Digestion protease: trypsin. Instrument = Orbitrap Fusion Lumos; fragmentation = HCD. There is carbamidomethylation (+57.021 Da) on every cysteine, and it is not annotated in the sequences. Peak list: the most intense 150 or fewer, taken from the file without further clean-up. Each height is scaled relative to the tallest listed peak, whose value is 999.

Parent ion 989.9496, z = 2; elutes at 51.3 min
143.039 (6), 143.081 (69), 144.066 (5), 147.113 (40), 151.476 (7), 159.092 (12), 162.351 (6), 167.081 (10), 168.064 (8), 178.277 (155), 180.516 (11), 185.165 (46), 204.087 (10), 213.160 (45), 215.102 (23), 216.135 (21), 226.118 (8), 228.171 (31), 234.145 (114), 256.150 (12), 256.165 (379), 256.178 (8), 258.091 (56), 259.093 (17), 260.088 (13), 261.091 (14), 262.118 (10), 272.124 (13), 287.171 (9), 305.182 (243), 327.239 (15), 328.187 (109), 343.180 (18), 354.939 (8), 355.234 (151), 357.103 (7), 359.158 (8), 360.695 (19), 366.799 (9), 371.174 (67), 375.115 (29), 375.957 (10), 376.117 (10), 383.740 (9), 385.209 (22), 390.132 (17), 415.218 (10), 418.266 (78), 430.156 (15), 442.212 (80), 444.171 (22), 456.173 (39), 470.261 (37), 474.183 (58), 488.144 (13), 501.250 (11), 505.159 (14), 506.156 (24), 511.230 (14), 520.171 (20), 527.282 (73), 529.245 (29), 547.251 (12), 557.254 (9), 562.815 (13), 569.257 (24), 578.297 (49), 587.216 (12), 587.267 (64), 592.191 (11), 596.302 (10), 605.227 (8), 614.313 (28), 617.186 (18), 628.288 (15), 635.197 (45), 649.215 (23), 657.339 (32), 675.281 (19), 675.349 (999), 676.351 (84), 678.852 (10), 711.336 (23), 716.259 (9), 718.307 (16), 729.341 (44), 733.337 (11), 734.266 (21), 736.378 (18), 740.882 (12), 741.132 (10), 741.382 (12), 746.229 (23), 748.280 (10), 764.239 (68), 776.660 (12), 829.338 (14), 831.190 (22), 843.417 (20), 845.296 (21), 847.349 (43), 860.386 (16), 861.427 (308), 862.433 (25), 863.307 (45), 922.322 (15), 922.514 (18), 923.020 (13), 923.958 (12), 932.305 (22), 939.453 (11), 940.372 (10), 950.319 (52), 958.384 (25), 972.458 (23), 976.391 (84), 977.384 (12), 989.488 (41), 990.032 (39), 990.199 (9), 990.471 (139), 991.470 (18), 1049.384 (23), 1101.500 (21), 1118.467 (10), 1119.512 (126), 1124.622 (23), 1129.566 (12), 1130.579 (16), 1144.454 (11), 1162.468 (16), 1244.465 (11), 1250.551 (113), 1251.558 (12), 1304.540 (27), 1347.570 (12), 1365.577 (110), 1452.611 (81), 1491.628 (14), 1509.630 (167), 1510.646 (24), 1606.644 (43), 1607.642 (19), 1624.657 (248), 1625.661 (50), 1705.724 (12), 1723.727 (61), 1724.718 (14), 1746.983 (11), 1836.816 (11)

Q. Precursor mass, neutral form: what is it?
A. First m/z − 1.00728, then × 2: 1977.885 Da.

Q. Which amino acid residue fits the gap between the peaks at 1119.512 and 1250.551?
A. It works out to 131.039, which fits methionine (M) (residue mass 131.040).

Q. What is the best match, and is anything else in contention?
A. [Carbamyl]-VIVDGSDMEEWPCIASK
Probability: 0.85

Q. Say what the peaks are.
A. b1+ (143.081), y1+ (147.113), imm. W (159.092), internal IV-CO (185.165), internal IV (213.160), internal VD (215.102), y2-H2O+ (216.135), a2+ (228.171), y2+ (234.145), b2+ (256.165), internal PC (258.091), internal EE (259.093), internal DGS (260.088), internal ME (261.091), internal VDG (272.124), y3-H2O+ (287.171), y3+ (305.182), a3+ (327.239), internal IVD (328.187), b3+ (355.234), internal VDGS (359.158), internal PCI (371.174), internal DGSD (375.115), internal DME (376.117), internal IVDG (385.209), internal MEE (390.132), y4+ (418.266), internal PCIA (442.212), internal WPC (444.171), b4+ (470.261), internal DMEE (505.159), b5+ (527.282), internal PCIAS (529.245), internal WPCI (557.254), y5+ (578.297), b6-H2O+ (596.302), b6+ (614.313), y6-H2O+ (657.339), y6+ (675.349), y6+ M+1 (676.351), b7-H2O+ (711.336), b7+ (729.341), y7-H2O+ (843.417), b8+ (860.386), y7+ (861.427), y7+ M+1 (862.433), y8-H2O+ (972.458), y9-H2O+ (1101.500), b10+ (1118.467), y9+ (1119.512), y10+ (1250.551), y10+ M+1 (1251.558), b11+ (1304.540), y11-H2O+ (1347.570), y11+ (1365.577), y12+ (1452.611), y13-H2O+ (1491.628), y13+ (1509.630), y13+ M+1 (1510.646), y14-H2O+ (1606.644), y14-H2O+ M+1 (1607.642), y14+ (1624.657), y14+ M+1 (1625.661), y15-H2O+ (1705.724), y15+ (1723.727), y15+ M+1 (1724.718), y16+ (1836.816)

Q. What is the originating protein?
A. Trinucleotide repeat-containing gene 6B protein (TNRC6B, Q9UPQ9, Homo sapiens), residues 190 to 206 (not unique: other genes encoding it, 1).